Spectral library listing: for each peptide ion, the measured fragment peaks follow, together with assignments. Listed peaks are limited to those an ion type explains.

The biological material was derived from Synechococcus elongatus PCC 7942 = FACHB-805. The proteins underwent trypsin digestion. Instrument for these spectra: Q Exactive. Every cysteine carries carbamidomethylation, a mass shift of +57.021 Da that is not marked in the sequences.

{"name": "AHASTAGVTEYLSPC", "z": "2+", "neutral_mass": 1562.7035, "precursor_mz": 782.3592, "m_z": [102.055,110.072,129.102,133.043,136.076,157.097,179.048,181.108,185.092,201.123,209.103,212.103,213.087,230.113,231.097,276.101,280.140,345.122,363.133,367.172,389.696,394.161,450.209,468.220,521.247,539.257,578.266,596.277,667.351,677.337,695.347,778.383,796.394,907.426,925.436,1060.506,1088.500,1201.579,1270.605,1288.621], "rel": [2,6,1,4,10,6,41,2,7,2,13,1,1,1,3,100,8,1,14,3,2,1,2,3,3,4,2,6,3,2,8,2,2,3,6,2,6,2,2,1], "annotation": ["immonium E","immonium H","GV-28 internal","immonium C(cam)","immonium Y","GV internal","y1","a2","SP internal","VT internal","b2","TAG-18 internal","TE-18 internal","TAG internal","TE internal","y2","b3","y3-18","y3","b4","b9-18(2+)","TEY internal","b5-18","b5","b6-18","b6","b7-18","b7","a8","b8-18","b8","b9-18","b9","b10-18","b10","a11","b11","b12","b13-18","b13"]}
P(correct): 99%

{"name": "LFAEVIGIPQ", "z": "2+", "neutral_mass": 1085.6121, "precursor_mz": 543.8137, "m_z": [102.055,120.081,130.050,147.076,201.087,201.123,219.112,226.118,227.102,229.118,233.165,244.129,261.160,284.196,300.155,332.196,348.155,461.238], "rel": [2,27,10,41,5,3,4,2,11,2,11,100,9,3,6,4,5,4], "annotation": ["immonium E","immonium F","y1-17","y1","AE internal","EV-28 internal","FA internal","y2-18","y2-17","EV internal","a2","y2","b2","IGI internal","AEV internal","b3","FAE internal","b4"]}
P(correct): 99%

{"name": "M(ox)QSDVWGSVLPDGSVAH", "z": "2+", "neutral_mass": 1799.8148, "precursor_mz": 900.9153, "m_z": [101.071,110.072,156.077,159.092,187.108,209.103,212.103,213.087,216.097,226.118,227.114,244.129,259.074,270.108,276.101,299.134,302.135,326.183,357.140,363.133,413.213,414.161,452.223,456.209,460.148,470.235,478.160,513.229,527.246,549.233,577.228,585.262,664.305,682.314,763.303,795.398,894.462,1038.519,1224.600,1525.712], "rel": [19,30,66,19,6,8,19,8,8,12,46,15,23,21,70,7,6,12,14,20,6,6,6,13,8,35,63,7,24,18,17,6,10,100,6,26,6,28,22,6], "annotation": ["immonium Q","immonium H","y1","immonium W","SV internal","y2-18","b2-64","PD internal","QS internal","GSV-18 internal","y2","GSV internal","b2-17","PDG internal","b2","b3-64","SDV internal","y3","PDGS internal","b3","y4","b4-64","y5-18","PDGSV internal","b4-18","y5","b4","b5-64","PDGSVA internal","a5","b5","y6","y7-18","y7","b6","y8","y9","y11","y12","y15"]}
P(correct): 99%